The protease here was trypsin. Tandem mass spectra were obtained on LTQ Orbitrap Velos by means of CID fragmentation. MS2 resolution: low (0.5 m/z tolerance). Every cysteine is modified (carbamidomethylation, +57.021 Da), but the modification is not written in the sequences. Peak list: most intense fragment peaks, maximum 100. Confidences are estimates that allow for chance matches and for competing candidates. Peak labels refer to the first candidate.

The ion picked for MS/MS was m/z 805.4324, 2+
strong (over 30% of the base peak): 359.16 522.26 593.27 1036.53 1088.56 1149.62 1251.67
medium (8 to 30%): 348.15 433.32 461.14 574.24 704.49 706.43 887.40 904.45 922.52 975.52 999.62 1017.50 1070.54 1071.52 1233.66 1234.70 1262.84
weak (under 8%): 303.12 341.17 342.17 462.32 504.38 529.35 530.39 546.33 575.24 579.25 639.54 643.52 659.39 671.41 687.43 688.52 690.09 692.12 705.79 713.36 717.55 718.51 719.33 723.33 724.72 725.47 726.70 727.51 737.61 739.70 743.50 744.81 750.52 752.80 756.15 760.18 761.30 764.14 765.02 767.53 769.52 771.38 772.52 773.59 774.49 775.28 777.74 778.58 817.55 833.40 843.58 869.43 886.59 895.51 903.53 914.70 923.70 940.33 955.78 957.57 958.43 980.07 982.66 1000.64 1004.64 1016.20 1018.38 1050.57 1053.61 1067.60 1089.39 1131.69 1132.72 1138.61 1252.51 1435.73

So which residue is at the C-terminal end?
R, arginine.

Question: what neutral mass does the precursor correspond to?
1608.850 Da. Working: subtract the proton mass 1.00728 from the m/z, then multiply by 2.

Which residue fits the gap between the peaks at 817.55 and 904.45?
Peak-to-peak difference 86.90; matches serine (S), residue mass 87.03.

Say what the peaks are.
359.16,y3
522.26,y4
593.27,y5
706.43,y6
922.52,y8
1036.53,y9
1149.62,y10
1262.84,y11
348.15,b3
461.14,b4
574.24,b5
817.55,b7
904.45,b8
1017.50,b9
1088.56,b10
1251.67,b11
1435.73,b13
341.17,y3-H2O
704.49,y12-H2O(2+)
671.41,b6-NH3
887.40,b8-NH3
999.62,b9-H2O
1070.54,b10-H2O
1071.52,b10-NH3
1233.66,b11-H2O
1234.70,b11-NH3
433.32,a4
546.33,a5
462.32,b4 isotope
923.70,y8 isotope
1089.39,b10 isotope
1252.51,b11 isotope

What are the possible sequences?
IAYIINESLAYPSR
Certainty: very high, 99%